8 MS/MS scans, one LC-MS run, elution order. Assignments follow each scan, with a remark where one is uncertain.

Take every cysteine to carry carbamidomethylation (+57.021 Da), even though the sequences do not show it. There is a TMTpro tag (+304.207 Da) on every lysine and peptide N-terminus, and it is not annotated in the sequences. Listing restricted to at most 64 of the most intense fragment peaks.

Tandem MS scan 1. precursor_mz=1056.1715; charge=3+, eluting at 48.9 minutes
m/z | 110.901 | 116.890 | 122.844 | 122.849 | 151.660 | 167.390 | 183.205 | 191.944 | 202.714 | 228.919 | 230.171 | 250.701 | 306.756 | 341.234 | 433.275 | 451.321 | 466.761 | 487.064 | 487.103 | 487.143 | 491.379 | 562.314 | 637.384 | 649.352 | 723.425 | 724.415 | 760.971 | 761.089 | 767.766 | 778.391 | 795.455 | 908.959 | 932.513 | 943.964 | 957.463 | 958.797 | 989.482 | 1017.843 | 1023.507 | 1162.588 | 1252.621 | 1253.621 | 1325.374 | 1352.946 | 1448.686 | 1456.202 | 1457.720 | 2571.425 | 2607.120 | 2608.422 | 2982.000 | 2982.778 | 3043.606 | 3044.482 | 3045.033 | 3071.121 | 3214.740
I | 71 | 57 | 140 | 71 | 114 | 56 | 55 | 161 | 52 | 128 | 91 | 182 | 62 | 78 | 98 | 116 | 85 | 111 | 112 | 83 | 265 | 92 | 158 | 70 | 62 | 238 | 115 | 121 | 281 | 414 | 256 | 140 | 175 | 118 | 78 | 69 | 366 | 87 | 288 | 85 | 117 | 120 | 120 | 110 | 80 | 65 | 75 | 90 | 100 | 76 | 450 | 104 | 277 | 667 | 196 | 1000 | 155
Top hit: QESEPGGPPS(+79.97)PGAATQEETHASGEK
Match probability: 99%
Interpreted peaks: 778.391 is b4, 989.482 is b7, 1023.507 is parent-H3PO4+++, 795.455 is y5, 724.415 is y4, 932.513 is y6, 637.384 is y3, 908.959 is y15++, 1253.621 is b10-H3PO4 13C, 1252.621 is b10-H3PO4, 451.321 is y1, 433.275 is b1, 562.314 is b2, 1162.588 is y8, 466.761 is y6++, 649.352 is b3

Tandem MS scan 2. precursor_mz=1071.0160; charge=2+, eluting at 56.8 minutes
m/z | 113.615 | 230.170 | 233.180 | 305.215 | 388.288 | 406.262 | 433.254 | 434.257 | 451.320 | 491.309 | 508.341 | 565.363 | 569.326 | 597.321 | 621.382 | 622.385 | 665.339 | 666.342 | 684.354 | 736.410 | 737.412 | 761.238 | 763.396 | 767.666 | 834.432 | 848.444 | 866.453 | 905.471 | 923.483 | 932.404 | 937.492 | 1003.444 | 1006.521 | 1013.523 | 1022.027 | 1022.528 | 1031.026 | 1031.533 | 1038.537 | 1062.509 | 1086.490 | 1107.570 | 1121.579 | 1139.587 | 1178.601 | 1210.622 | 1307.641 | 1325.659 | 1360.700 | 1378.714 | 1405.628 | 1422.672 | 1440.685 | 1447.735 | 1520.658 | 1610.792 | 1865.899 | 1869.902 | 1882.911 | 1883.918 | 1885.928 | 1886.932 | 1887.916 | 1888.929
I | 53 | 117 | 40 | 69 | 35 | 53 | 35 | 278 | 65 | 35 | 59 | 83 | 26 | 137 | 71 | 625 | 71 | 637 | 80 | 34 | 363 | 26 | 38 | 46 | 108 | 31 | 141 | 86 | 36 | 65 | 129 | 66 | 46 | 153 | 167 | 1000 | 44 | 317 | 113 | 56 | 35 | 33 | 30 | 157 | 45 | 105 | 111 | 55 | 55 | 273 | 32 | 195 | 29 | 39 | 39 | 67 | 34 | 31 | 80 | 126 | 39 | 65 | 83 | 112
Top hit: EYS(+79.97)PAATTAENGGGK
Match probability: 90%
Interpreted peaks: 666.342 is b3-H3PO4, 622.385 is y4, 434.257 is b1, 1022.027 is parent-H3PO4++, 597.321 is b2, 1307.641 is b10-H3PO4, 834.432 is b5-H3PO4, 905.471 is b6-H3PO4, 565.363 is y3, 305.215 is cleaved tag, 1003.444 is b6, 451.320 is y1, 932.404 is b5, 508.341 is y2, 1062.509 is parent-NH3++, 1360.700 is y12-NH3, 406.262 is a1, 1006.521 is b7-H3PO4, 1178.601 is b9-H3PO4, 763.396 is b4-H3PO4, 1086.490 is b7-H2O, 1107.570 is b8-H3PO4, 1405.628 is b10, 848.444 is y6-NH3, 1121.579 is y9-NH3, 569.326 is a2

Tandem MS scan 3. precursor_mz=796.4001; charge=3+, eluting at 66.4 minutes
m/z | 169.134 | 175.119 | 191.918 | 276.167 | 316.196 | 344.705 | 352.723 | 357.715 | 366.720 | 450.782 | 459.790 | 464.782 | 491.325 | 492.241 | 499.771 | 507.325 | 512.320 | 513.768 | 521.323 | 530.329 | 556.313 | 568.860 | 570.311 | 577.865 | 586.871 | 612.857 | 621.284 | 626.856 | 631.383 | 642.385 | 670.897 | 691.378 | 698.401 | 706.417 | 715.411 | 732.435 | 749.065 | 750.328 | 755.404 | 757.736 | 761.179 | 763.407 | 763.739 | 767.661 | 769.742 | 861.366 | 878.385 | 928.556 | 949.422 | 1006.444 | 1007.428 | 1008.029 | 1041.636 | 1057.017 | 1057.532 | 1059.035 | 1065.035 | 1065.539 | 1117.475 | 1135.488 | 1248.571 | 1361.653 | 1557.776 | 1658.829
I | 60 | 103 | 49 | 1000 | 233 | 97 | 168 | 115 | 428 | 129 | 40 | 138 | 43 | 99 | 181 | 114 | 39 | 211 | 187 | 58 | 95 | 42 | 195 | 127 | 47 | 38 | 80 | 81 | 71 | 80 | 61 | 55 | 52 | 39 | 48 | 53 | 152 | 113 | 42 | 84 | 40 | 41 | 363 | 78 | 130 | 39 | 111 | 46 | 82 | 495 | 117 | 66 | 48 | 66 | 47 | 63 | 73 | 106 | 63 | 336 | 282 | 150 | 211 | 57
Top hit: RTS(+79.97)TPVILEGAQEETDTR
Match probability: 80%
Not ruled out: RT(+79.97)STPVILEGAQEETDTR (10%); RTST(+79.97)PVILEGAQEETDTR (10%)
Localization is not certain.
Interpreted peaks (first sequence): 276.167 is y2, 1006.444 is y9, 366.720 is b4-H3PO4++, 763.739 is parent-H3PO4+++, 1135.488 is y10, 1248.571 is y11, 316.196 is b3-H3PO4++, 1557.776 is y14, 513.768 is b6++, 570.311 is b7++, 521.323 is b7-H3PO4++, 1361.653 is y12, 464.782 is b6-H3PO4++, 577.865 is b8-H3PO4++, 750.328 is y6, 878.385 is y7, 175.119 is y1, 492.241 is y4, 949.422 is y8, 626.856 is b8++, 642.385 is b9-H3PO4++, 621.284 is y5, 631.383 is b3-H3PO4, 1117.475 is y10-H2O, 670.897 is b10-H3PO4++, 1658.829 is y15, 691.378 is b9++, 732.435 is b4-H3PO4, 1041.636 is b7-H3PO4, 928.556 is b6-H3PO4, 755.404 is b11++, 706.417 is b11-H3PO4++, 861.366 is y7-NH3

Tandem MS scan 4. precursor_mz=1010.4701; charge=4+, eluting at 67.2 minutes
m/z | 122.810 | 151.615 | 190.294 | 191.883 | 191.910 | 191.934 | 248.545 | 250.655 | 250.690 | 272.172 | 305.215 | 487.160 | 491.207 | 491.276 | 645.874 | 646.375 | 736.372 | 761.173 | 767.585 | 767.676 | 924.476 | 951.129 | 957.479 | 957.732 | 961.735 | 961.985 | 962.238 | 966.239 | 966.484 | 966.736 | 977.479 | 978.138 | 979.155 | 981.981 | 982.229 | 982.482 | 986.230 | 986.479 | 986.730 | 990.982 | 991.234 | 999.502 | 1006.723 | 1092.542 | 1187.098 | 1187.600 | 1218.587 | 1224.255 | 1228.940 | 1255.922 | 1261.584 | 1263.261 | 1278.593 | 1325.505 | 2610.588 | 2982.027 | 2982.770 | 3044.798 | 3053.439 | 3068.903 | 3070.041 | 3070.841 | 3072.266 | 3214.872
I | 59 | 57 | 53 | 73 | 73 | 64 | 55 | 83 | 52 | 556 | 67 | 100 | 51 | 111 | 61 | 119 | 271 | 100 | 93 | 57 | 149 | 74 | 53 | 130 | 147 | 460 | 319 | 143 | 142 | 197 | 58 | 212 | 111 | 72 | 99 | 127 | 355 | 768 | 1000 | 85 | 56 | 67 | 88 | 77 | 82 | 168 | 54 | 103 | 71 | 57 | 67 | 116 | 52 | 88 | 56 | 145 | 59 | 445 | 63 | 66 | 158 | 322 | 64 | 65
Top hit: SEVVEDEGPRS(+79.97)PVAEEPGGSGSNSSETKLS(+79.97)PR
Match probability: 50%
Not ruled out: other (50%)
Interpreted peaks: 272.172 is y2, 736.372 is b11-H3PO4++, 1092.542 is b7, 305.215 is cleaved tag, 645.874 is y9-H3PO4++

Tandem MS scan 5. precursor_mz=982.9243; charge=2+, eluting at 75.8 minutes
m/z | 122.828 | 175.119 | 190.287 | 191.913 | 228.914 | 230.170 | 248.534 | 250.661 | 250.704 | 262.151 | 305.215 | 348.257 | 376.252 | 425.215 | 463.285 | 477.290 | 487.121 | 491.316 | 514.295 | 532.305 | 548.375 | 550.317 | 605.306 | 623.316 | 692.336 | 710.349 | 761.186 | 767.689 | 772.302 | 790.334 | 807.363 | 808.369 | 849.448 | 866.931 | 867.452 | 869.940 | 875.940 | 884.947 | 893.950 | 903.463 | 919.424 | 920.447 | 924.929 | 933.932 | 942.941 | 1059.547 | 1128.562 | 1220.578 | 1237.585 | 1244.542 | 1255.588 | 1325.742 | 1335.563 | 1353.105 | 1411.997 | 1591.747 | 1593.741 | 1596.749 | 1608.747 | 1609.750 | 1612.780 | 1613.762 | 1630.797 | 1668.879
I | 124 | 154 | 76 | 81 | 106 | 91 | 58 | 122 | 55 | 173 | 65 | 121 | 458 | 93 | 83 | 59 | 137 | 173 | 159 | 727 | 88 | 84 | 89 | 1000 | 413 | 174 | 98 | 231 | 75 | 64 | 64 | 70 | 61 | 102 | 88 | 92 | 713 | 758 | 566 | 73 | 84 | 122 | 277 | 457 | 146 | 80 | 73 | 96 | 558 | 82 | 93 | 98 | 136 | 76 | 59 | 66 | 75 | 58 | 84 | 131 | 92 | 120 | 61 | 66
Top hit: ASS(+79.97)PGYIDS(+79.97)PTYSR
Match probability: 99%
Interpreted peaks: 623.316 is y5, 532.305 is b3-H3PO4, 1237.585 is y11-H3PO4, 376.252 is b1, 933.932 is parent-H3PO4++, 692.336 is y6-H3PO4, 262.151 is y2, 175.119 is y1, 1335.563 is y11, 920.447 is y8-H3PO4, 348.257 is a1, 425.215 is y3, 605.306 is y5-H2O, 463.285 is b2, 772.302 is y6-H2O, 305.215 is cleaved tag, 807.363 is y7-H3PO4, 849.448 is b6-H3PO4

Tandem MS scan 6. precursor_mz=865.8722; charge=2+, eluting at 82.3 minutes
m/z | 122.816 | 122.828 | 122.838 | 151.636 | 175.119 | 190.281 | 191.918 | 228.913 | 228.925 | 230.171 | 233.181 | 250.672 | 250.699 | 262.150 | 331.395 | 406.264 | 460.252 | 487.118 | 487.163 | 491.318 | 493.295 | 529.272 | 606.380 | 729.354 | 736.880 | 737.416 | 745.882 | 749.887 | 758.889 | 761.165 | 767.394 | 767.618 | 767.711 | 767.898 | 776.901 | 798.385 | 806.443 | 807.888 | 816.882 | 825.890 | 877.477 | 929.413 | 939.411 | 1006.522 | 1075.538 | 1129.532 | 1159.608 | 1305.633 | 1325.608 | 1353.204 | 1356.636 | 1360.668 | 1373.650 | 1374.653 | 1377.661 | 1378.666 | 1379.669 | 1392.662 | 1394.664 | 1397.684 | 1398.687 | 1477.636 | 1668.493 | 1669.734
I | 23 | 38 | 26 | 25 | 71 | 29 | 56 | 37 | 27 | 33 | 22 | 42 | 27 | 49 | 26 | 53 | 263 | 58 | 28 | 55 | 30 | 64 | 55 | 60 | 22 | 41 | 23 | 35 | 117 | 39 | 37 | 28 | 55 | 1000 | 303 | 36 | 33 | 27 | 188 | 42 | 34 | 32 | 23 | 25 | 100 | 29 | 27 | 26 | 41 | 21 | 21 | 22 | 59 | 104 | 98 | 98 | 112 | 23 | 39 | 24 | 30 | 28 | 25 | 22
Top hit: TSLMS(+79.97)AES(+79.97)PTSR
Match probability: 99%
Interpreted peaks: 460.252 is y4, 816.882 is parent-H3PO4++, 175.119 is y1, 529.272 is y5-H3PO4, 729.354 is y7-H3PO4, 606.380 is b3, 406.264 is b1, 262.150 is y2, 737.416 is b4, 877.477 is b6-H3PO4, 806.443 is b5-H3PO4, 493.295 is b2, 1006.522 is b7-H3PO4

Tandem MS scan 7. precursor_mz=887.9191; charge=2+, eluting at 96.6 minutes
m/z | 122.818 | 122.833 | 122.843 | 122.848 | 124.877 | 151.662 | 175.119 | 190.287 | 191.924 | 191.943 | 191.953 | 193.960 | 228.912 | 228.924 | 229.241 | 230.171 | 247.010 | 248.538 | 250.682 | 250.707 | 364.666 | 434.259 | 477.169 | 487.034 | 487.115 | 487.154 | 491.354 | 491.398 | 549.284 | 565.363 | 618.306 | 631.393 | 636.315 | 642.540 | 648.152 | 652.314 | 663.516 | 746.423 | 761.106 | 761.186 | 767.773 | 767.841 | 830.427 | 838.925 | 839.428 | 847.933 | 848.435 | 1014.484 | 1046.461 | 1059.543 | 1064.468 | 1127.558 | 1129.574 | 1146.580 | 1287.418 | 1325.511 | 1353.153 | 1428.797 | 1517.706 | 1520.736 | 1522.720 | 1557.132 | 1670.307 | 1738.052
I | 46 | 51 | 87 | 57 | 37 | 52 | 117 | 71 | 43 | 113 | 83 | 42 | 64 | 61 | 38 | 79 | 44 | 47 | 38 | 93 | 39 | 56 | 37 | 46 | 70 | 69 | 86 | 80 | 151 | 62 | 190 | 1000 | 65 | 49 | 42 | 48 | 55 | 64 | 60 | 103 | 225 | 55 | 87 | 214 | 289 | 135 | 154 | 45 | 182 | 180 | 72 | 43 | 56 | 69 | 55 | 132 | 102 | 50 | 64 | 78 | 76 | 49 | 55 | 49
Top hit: EDS(+79.97)PSEDPVFLR
Match probability: 95%
Interpreted peaks: 631.393 is y5, 839.428 is parent-H3PO4++ 13C, 838.925 is parent-H3PO4++, 618.306 is b3-H3PO4, 1046.461 is b7-H3PO4, 1059.543 is y9, 549.284 is b2, 175.119 is y1, 746.423 is y6, 434.259 is b1

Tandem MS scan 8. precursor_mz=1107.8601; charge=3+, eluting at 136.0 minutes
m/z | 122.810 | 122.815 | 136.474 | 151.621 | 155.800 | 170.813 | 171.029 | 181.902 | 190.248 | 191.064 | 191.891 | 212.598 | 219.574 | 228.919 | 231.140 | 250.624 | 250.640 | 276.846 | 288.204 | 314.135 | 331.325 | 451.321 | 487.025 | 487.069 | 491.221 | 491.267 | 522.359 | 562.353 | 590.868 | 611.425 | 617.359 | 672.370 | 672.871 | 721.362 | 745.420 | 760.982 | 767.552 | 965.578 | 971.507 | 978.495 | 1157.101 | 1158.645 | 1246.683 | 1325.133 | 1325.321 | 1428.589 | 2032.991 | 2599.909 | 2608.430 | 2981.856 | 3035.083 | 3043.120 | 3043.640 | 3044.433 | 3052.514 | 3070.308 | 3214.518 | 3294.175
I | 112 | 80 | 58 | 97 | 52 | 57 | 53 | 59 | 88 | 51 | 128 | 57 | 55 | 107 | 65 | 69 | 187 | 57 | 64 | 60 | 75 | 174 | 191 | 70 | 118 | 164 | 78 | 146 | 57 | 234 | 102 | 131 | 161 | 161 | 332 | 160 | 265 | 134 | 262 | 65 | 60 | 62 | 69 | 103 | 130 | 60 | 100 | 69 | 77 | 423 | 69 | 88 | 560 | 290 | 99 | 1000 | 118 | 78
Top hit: GPSAQPEPDTGVTAST(+79.97)PPDS(+79.97)PQEPLLLR
Match probability: 40%
Not ruled out: GPSAQPEPDT(+79.97)GVTASTPPDS(+79.97)PQEPLLLR (25%); GPSAQPEPDTGVTAS(+79.97)TPPDS(+79.97)PQEPLLLR (15%); GPSAQPEPDTGVT(+79.97)ASTPPDS(+79.97)PQEPLLLR (10%)
Localization is not certain.
Interpreted peaks (first sequence): 745.420 is b5, 971.507 is b7, 611.425 is y5, 721.362 is y12++, 672.871 is y12-H3PO4++ 13C, 965.578 is y8, 672.370 is y12-H3PO4++, 617.359 is b4, 1246.683 is y11-H3PO4, 288.204 is y2

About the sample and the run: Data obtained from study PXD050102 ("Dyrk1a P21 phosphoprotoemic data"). The sample was prepared from Mus musculus. The study characterises knock-in mice carrying a human autism-linked Dyrk1a frameshift mutation (I48K) and tests whether early chronic lithium treatment rescues their phenotypes. Whole-brain phospho-proteomes were compared between wild-type and mutant mice, vehicle- or lithium-treated, at postnatal day 21. Only two fraction runs are deposited, so each run likely holds several conditions. Conditions of this sample: material: whole brain; time: postnatal day 21; extract: phosphopeptide immunoaffinity enrichment. Proteolysis was carried out with trypsin. Fragmentation was carried out by HCD, with Orbitrap Fusion as the instrument.